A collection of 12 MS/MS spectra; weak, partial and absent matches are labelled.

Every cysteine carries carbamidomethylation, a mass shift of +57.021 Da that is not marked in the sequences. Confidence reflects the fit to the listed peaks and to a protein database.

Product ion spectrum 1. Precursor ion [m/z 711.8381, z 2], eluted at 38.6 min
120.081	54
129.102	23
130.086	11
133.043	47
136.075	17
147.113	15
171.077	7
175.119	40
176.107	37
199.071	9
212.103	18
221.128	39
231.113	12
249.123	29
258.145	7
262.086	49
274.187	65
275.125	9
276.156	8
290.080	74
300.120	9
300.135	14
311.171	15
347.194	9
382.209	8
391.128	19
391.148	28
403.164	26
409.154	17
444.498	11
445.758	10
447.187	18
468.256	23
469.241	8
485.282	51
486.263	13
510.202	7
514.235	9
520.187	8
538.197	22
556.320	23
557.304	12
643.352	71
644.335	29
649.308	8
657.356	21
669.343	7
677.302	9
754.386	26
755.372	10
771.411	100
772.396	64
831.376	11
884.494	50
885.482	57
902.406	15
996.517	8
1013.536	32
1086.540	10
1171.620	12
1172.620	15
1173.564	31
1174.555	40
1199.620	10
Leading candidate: FTCEIQSAPN(deam)VR (50%); FTCEIQ(deam)SAPNVR (25%); FTCEIQSAPNVR at M+1 (20%)
Organism: Homo sapiens
Ions assigned (top candidate): imm(F) 120.081 | imm(C(cam)) 133.043 | y1 175.119 | a2 221.128 | b2-H2O 231.113 | b2 249.123 | y2 274.187 | internal-TCE 391.128 | b3-H2O 391.148 | internal-CEI 403.164 | b3 409.154 | y4-H2O 468.256 | y4-NH3 469.241 | y4 486.263 | a4 510.202 | b4-H2O 520.187 | b4 538.197 | y5 557.304 | y6 644.335 | y7-H2O 754.386 | y7-NH3 755.372 | y7 772.396 | y8 885.482 | y9-H2O 996.517 | y10 1174.555

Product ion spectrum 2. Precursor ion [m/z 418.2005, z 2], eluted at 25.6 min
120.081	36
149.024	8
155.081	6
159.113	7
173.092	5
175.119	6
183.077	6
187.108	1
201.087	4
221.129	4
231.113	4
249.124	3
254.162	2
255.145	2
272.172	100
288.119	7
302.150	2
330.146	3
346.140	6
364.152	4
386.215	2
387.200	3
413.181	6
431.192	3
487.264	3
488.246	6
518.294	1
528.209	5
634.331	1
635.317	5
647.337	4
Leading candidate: EAFTN(deam)PR (99%)
Share of listed intensity explained: 79%; Bonds covered: 5 of 6; Organism: Homo sapiens
Ions assigned: imm(F) 120.081 | a2 173.092 | y1 175.119 | b2-H2O 183.077 | b2 201.087 | internal-FT-CO 221.129 | internal-FT-H2O 231.113 | internal-FT 249.124 | y2-H2O 254.162 | y2-NH3 255.145 | y2 272.172 | b3-H2O 330.146 | internal-FTN(deam)-H2O 346.140 | internal-FTN(deam) 364.152 | y3 387.200 | b4-H2O 431.192 | y4 488.246 | y5 635.317

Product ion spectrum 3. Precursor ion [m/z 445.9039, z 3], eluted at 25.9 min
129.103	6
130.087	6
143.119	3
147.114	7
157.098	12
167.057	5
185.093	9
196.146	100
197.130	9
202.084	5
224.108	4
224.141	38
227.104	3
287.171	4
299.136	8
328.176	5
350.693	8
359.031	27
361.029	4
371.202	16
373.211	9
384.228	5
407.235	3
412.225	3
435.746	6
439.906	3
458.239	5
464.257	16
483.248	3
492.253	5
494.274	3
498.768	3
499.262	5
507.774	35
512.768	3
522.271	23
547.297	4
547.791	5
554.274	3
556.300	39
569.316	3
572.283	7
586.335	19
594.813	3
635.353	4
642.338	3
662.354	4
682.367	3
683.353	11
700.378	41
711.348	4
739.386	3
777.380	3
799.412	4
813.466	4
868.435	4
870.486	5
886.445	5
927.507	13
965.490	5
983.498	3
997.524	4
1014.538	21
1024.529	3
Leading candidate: (pyro)-QLPSGGLNGRPEK (90%)
Share of listed intensity explained: 57%; Bonds covered: 9 of 12; Organism: Homo sapiens
Ions assigned: y1-H2O 129.103 | y1-NH3 130.087 | y1 147.114 | internal-PS-CO 157.098 | internal-PS 185.093 | a2 197.130 | internal-SGG 202.084 | internal-PE 227.104 | internal-PSGG 299.136 | internal-NGR 328.176 | y6 2+ 350.693 | y11 3+ 371.202 | y3 373.211 | y7 2+ 407.235 | internal-PSGGL 412.225 | y8 2+ 435.746 | precursor-H2O 3+ 439.906 | y9 2+ 464.257 | y10-H2O 2+ 498.768 | y10-NH3 2+ 499.262 | y10 2+ 507.774 | b11-NH3 2+ 522.271 | y11-H2O 2+ 547.297 | y11-NH3 2+ 547.791 | y11 2+ 556.300 | y5 586.335 | y6-H2O 682.367 | y6-NH3 683.353 | y6 700.378 | y7 813.466 | y8 870.486 | y9 927.507 | y10 1014.538

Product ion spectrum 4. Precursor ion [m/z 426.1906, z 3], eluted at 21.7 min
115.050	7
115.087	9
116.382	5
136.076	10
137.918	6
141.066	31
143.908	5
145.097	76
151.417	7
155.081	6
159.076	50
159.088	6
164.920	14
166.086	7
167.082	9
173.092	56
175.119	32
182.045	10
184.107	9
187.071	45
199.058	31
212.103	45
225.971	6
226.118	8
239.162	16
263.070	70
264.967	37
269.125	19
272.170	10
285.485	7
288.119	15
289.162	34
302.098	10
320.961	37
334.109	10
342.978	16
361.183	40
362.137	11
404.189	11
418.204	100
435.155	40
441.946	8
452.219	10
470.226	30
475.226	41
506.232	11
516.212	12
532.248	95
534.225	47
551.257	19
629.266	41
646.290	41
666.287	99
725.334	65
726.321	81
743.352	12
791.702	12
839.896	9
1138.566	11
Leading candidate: TADM(ox)VPNGGGGER (99%)
Share of listed intensity explained: 68%; Bonds covered: 10 of 12; Organism: Homo sapiens
Ions assigned: internal-GG 115.050 | a2 145.097 | b2-H2O 155.081 | internal-AD-CO 159.076 | b2 173.092 | y1 175.119 | internal-PN-CO 184.107 | internal-AD 187.071 | internal-PN 212.103 | internal-DM(ox) 263.070 | internal-PNG 269.125 | b3 288.119 | internal-ADM(ox) 334.109 | y3 361.183 | internal-DM(ox)V 362.137 | y4 418.204 | b4 435.155 | b5-CH4SO 470.226 | y5 475.226 | a5 506.232 | b5-H2O 516.212 | y6 532.248 | b5 534.225 | y7-NH3 629.266 | y7 646.290 | y8-H2O 725.334 | y8-NH3 726.321

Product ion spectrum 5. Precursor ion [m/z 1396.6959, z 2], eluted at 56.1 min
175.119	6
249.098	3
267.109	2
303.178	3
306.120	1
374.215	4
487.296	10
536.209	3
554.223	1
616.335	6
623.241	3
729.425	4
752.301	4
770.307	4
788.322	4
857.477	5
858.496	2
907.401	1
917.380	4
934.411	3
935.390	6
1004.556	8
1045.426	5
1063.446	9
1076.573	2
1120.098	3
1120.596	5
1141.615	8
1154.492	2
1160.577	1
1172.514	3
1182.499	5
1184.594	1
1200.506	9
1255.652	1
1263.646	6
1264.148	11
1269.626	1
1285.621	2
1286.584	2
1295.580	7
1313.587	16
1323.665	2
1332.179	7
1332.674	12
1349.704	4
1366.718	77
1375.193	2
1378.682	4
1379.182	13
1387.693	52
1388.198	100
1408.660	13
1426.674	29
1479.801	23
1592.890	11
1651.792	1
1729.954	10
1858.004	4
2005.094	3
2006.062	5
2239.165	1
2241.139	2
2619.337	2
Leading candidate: EHGTESFFQHLLPQHFQLELAQR (99%)
Share of listed intensity explained: 92%; Bonds covered: 20 of 22; Organism: Homo sapiens
Ions assigned: y1 175.119 | b2-H2O 249.098 | b2 267.109 | y2 303.178 | b3-H2O 306.120 | y3 374.215 | y4 487.296 | b5-H2O 536.209 | b5 554.223 | y5 616.335 | b6-H2O 623.241 | y6 729.425 | b7-H2O 770.307 | b7 788.322 | y7 857.477 | b8-H2O 917.380 | b8 935.390 | y8 1004.556 | b9-H2O 1045.426 | b9 1063.446 | y17 2+ 1076.573 | y18 2+ 1120.098 | y18 2+ isotope 1120.596 | y9 1141.615 | a10 1172.514 | b10-H2O 1182.499 | y19 2+ 1184.594 | b10 1200.506 | y21 2+ 1263.646 | y21 2+ isotope 1264.148 | b11-H2O 1295.580 | b11 1313.587 | y22-NH3 2+ 1323.665 | y22 2+ 1332.179 | y22 2+ isotope 1332.674 | y11-NH3 1349.704 | y11 1366.718 | precursor-H2O 2+ 1387.693 | precursor-NH3 2+ 1388.198 | b12-H2O 1408.660 | b12 1426.674 | y12 1479.801 | y13 1592.890 | b14 1651.792 | y14 1729.954 | y15 1858.004 | y16 2005.094 | y18 2239.165

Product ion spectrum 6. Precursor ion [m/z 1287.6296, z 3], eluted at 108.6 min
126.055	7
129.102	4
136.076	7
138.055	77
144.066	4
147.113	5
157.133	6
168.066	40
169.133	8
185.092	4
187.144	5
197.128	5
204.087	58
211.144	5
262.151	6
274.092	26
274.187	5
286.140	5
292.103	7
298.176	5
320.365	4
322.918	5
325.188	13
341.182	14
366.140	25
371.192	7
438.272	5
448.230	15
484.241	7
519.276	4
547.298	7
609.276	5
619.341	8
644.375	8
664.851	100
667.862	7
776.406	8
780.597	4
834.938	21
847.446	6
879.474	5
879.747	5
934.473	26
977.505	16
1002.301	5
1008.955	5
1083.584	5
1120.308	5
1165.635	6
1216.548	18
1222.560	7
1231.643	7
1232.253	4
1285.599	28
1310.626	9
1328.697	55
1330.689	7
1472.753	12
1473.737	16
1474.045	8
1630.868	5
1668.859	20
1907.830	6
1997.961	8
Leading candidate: ALASIYSPDHTNNSFSSNPSTPVGSPPSLSAGTAVWSR at M+1 (65%); ALASIYSPDHTNN(deam)SFSSNPSTPVGSPPSLSAGTAVWSR (10%); ALASIYSPDHTNNSFSSN(deam)PSTPVGSPPSLSAGTAVWSR (10%); ALASIYSPDHTN(deam)NSFSSNPSTPVGSPPSLSAGTAVWSR (5%)
Organism: Homo sapiens
Ions assigned (top candidate): imm(Y) 136.076 | a2 157.133 | internal-PV-CO 169.133 | internal-SP 185.092 | internal-PV 197.128 | y2 262.151 | internal-PST 286.140 | internal-TPV 298.176 | b4-H2O 325.188 | internal-PVGS 341.182 | b5-H2O 438.272 | y3 448.230 | y4 547.298 | b6 619.341 | y13 2+ 664.851 | y7 776.406 | y17 2+ 834.938 | y8 847.446 | y9 934.473 | y20 2+ 977.505 | y12 1231.643 | y13 1328.697 | y15 1472.753 | y17 1668.859

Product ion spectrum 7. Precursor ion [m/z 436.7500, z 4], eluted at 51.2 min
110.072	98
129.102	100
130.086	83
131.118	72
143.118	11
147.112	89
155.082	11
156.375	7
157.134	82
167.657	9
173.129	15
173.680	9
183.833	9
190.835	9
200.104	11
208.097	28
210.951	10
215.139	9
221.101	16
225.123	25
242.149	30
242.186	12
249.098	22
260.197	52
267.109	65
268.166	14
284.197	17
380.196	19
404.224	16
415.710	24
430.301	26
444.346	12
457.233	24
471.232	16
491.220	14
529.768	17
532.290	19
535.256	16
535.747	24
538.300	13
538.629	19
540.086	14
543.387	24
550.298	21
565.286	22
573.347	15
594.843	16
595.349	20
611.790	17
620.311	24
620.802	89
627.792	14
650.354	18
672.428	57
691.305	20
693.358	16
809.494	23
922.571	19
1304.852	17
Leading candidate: LQAIEHELHELGLLK at M+1 (90%)
Share of listed intensity explained: 44%; Bonds covered: 9 of 14; Organism: Homo sapiens
Ions assigned: imm(H) 110.072 | y1-H2O 129.102 | y1-NH3 130.086 | y1 147.112 | b2-NH3 225.123 | b2 242.149 | y2-H2O 242.186 | y2 260.197 | internal-LGL 284.197 | y4 430.301 | y5 543.387 | y10 2+ 594.843 | y10 2+ isotope 595.349 | y11-H2O 2+ 650.354 | y6 672.428 | y7 809.494 | y8 922.571

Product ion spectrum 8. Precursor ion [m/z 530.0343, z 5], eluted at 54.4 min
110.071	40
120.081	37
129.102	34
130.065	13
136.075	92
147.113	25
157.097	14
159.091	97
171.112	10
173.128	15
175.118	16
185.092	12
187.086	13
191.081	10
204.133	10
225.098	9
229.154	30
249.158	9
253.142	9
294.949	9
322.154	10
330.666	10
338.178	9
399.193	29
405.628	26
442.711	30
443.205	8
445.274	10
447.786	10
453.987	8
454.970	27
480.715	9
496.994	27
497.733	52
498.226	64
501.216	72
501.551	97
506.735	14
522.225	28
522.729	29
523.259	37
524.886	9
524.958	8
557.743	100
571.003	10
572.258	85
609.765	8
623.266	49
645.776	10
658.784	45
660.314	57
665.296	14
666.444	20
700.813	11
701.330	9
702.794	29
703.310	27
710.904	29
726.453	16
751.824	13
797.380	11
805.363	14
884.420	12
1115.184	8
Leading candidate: YWQHYHQAMAWMQSHHNAYR at M+1 (90%)
Share of listed intensity explained: 62%; Bonds covered: 12 of 19; Organism: Homo sapiens
Ions assigned: imm(H) 110.071 | imm(Y) 136.075 | imm(W) 159.091 | y1 175.118 | internal-SH 225.098 | a2 322.154 | y5 2+ 330.666 | y2 338.178 | y6 2+ 399.193 | y7 2+ 442.711 | y8-H2O 2+ 497.733 | y8-NH3 2+ 498.226 | b11 3+ 501.551 | y8 2+ 506.735 | b7 2+ 522.225 | b7 2+ isotope 522.729 | y4 523.259 | b8 2+ 557.743 | y9 2+ 572.258 | b9 2+ 623.266 | b10 2+ 658.784 | y5 660.314 | y10 2+ 665.296 | y11 2+ 700.813 | b11 2+ 751.824 | y6 797.380 | y7 884.420

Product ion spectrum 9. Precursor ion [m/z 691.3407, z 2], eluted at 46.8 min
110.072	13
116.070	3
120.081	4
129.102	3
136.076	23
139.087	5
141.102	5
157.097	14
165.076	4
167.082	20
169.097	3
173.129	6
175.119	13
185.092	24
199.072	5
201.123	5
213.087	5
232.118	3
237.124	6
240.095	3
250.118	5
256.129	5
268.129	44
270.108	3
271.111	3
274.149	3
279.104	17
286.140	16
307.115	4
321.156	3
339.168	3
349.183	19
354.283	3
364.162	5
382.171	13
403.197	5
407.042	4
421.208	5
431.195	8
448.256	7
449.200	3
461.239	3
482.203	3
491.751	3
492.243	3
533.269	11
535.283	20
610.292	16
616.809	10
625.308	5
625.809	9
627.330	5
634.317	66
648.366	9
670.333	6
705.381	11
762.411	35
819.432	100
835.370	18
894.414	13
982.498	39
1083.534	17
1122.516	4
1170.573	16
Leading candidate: (carb)-APSTYGGGLSVSSR (99%)
Share of listed intensity explained: 70%; Bonds covered: 11 of 13; Organism: Homo sapiens
Ions assigned: imm(Y) 136.076 | internal-PS-CO 157.097 | internal-PS-H2O 167.082 | internal-LS-CO 173.129 | y1 175.119 | internal-PS 185.092 | internal-LS 201.123 | internal-PST-H2O 268.129 | internal-PST 286.140 | y3 349.183 | b4-H2O 382.171 | y4 448.256 | internal-PSTY 449.200 | y10 2+ 491.751 | y11-H2O 2+ 533.269 | y5 535.283 | y13-H2O 2+ 625.308 | y13-NH3 2+ 625.809 | y13 2+ 634.317 | y6 648.366 | y8 762.411 | y9 819.432 | y10 982.498 | y11 1083.534 | y12 1170.573

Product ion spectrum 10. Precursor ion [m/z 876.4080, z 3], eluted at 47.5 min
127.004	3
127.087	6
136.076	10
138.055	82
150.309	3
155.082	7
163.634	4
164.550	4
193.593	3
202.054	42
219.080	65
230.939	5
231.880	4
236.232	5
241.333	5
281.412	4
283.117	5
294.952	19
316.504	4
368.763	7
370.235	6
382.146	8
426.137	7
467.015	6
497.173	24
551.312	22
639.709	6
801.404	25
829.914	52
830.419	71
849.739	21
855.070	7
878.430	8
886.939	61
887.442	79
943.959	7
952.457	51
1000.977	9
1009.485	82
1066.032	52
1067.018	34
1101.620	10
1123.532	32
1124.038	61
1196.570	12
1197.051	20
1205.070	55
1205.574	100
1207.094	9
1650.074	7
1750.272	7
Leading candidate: AM(ox)YDLNMNGPSNSDFTNPLTRPR (90%)
Share of listed intensity explained: 75%; Bonds covered: 10 of 22; Organism: Homo sapiens
Ions assigned: imm(Y) 136.076 | b2-CH4SO 155.082 | b2 219.080 | y6 2+ 370.235 | b3 382.146 | internal-M(ox)YD 426.137 | b4 497.173 | y9 2+ 551.312 | y14 2+ 801.404 | y15 2+ 829.914 | y15 2+ isotope 830.419 | precursor-CH4SO 3+ 855.070 | y16-NH3 2+ 878.430 | y16 2+ 886.939 | y16 2+ isotope 887.442 | y17-NH3 2+ 943.959 | y17 2+ 952.457 | y18-NH3 2+ 1000.977 | y18 2+ 1009.485 | y19 2+ 1066.032 | y9 1101.620 | y20 2+ 1123.532 | y20 2+ isotope 1124.038 | y21-NH3 2+ 1196.570 | y21 2+ 1205.070 | y21 2+ isotope 1205.574

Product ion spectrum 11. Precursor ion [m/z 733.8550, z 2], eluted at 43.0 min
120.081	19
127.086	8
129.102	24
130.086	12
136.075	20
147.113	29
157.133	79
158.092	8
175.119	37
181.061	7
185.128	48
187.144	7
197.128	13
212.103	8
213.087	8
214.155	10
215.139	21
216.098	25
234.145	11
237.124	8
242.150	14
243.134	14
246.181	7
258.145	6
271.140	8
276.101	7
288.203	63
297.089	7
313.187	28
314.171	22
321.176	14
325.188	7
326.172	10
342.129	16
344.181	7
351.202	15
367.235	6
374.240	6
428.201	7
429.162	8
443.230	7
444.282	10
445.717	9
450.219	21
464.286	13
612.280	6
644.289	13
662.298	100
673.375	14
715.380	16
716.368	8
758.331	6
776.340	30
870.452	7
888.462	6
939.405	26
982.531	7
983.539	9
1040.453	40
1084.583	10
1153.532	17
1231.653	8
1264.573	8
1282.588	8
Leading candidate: AIQ(deam)LTYNPDESSK (98%)
Share of listed intensity explained: 60%; Bonds covered: 10 of 12; Organism: Homo sapiens
Ions assigned: y1-H2O 129.102 | y1-NH3 130.086 | imm(Y) 136.075 | y1 147.113 | a2 157.133 | b2 185.128 | internal-LT-CO 187.144 | internal-LT-H2O 197.128 | internal-NP 212.103 | internal-PD 213.087 | internal-LT 215.139 | y2 234.145 | internal-IQ(deam) 243.134 | b3 314.171 | y3 321.176 | internal-Q(deam)LT-H2O 326.172 | internal-PDE 342.129 | internal-Q(deam)LT 344.181 | internal-PDES 429.162 | y4 450.219 | y6-H2O 644.289 | y6 662.298 | y7-H2O 758.331 | y7 776.340 | y8 939.405 | y9 1040.453 | y10 1153.532 | y11-H2O 1264.573 | y11 1282.588

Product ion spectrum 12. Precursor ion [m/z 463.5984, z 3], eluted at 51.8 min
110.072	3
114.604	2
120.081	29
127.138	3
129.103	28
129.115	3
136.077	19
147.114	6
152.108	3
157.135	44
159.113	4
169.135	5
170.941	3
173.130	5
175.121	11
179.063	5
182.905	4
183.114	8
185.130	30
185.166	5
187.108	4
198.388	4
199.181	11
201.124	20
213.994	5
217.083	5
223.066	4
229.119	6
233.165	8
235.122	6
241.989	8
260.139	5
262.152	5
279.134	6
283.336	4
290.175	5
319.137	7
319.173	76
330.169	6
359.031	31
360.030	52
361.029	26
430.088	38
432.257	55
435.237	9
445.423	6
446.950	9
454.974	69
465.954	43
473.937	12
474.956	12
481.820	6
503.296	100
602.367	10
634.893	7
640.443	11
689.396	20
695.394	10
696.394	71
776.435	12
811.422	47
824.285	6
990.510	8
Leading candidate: ALLTN(deam)VSSVALGSR (99%)
Share of listed intensity explained: 35%; Bonds covered: 10 of 13; Organism: Homo sapiens
Ions assigned: imm(R) 129.115 | a2 157.135 | y1 175.121 | b2 185.130 | y2 262.152 | y3 319.173 | internal-LTN(deam) 330.169 | y4 432.257 | y5 503.296 | y6 602.367 | y7 689.396 | y8 776.435 | y10 990.510

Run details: Source species: Homo sapiens. Cleaved with trypsin. Fragmentation mode: HCD.